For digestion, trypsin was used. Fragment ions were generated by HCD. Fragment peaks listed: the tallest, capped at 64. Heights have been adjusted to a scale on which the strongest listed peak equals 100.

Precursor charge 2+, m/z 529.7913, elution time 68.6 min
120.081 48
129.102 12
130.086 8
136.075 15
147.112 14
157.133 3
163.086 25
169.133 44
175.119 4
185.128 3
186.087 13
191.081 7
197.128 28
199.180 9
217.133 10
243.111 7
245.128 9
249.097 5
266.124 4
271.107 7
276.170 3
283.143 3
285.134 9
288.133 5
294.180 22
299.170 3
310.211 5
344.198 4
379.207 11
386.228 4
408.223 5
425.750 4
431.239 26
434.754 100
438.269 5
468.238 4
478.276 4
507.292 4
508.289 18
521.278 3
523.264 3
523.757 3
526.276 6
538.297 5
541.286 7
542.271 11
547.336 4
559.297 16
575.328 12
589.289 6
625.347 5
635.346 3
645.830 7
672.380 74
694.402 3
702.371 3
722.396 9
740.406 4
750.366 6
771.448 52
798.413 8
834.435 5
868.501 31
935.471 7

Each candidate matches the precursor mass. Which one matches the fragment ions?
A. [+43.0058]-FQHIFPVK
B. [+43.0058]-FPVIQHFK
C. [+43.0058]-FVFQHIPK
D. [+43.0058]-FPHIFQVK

[+43.0058]-FPVIQHFK, option B.

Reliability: secure
Peak assignments: immonium F (120.081), y1-H2O (129.102), y1-NH3 (130.086), y1 (147.112), a1 (163.086), internal PV-CO (169.133), b1 (191.081), internal PV (197.128), internal QH (266.124), y2-H2O (276.170), internal HF (285.134), b2 (288.133), y2 (294.180), internal PVI (310.211), internal IQH (379.207), y6(2+) (386.228), y3 (431.239), y7(2+) (434.754), internal PVIQ (438.269), internal VIQH (478.276), precursor-NH3(2+) (521.278), internal IQHF (526.276), y4-H2O (541.286), y4-NH3 (542.271), y4 (559.297), internal PVIQH (575.328), y5 (672.380), internal PVIQHF (722.396), y6 (771.448), y7 (868.501)